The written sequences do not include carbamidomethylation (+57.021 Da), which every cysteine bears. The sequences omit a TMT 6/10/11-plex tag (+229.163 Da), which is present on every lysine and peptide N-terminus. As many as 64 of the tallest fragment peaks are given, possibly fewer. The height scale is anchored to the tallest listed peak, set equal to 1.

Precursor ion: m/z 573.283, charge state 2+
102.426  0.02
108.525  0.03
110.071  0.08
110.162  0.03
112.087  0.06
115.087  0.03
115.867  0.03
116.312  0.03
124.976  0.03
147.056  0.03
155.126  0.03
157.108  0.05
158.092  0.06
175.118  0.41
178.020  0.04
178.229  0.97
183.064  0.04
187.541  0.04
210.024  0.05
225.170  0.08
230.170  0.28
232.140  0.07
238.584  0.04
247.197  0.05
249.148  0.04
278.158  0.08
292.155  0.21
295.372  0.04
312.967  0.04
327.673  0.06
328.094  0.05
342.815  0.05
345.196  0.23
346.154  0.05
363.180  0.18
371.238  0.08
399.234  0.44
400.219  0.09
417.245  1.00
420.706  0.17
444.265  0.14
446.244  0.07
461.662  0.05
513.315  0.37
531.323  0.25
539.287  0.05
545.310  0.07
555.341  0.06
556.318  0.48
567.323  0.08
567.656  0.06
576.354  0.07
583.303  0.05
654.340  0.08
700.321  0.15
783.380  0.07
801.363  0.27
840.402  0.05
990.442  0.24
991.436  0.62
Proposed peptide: DTHAEGMR (99%)
Calculated monoisotopic mass: 1144.5498 Da
Bond coverage: 7 of 7
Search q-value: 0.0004
Protein: Kinesin-like protein KIF15 (Kif15, Q7TSP2)
Position in protein: 274-281
Taxon: Rattus norvegicus
Residues the ladder does not order: none
Identified fragments: imm H = 110.071 | imm R-NH3 = 112.087 | y1-H2O = 157.108 | y1-NH3 = 158.092 | y1 = 175.118 | tag ion = 230.170 | b4 2+ = 327.673 | b1 = 345.196 | y3-NH3 = 346.154 | y3 = 363.180 | b6 2+ = 420.706 | b2 = 446.244 | b3 = 583.303 | b4 = 654.340 | y6 = 700.321 | b5 = 783.380 | y7 = 801.363 | b6 = 840.402

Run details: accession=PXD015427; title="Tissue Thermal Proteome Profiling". This sample is of Rattus norvegicus origin. Proteins were cut into peptides with trypsin. MS/MS on Q Exactive, fragmentation by HCD.